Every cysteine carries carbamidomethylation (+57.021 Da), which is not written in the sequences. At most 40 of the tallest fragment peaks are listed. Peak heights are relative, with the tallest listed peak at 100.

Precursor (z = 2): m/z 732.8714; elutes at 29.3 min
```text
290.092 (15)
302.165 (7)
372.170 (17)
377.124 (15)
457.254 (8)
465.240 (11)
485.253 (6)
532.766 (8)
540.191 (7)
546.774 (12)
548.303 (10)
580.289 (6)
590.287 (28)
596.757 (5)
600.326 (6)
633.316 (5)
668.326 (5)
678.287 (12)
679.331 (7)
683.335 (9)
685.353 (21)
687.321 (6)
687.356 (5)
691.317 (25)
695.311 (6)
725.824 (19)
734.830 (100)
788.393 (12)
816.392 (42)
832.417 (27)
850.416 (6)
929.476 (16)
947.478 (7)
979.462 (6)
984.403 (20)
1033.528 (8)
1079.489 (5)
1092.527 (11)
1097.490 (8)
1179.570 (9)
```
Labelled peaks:
y5+ 548.303
y6+ 685.353
y7+ 832.417
y12++ 683.335
b3+ 302.165
b6+ 633.316
y6-NH3+ 668.326
Call: VTTMSLFHSNLSK - 90%
Error: -10.9 ppm
Matched intensity: 15%
Cleavages seen: 5 of 12
Order not fixed by the main ion series: M4-L6, S9-K13

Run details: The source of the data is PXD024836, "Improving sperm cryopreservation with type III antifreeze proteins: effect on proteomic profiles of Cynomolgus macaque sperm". Digestion of the proteins employed trypsin. Spectra from timsTOF Pro.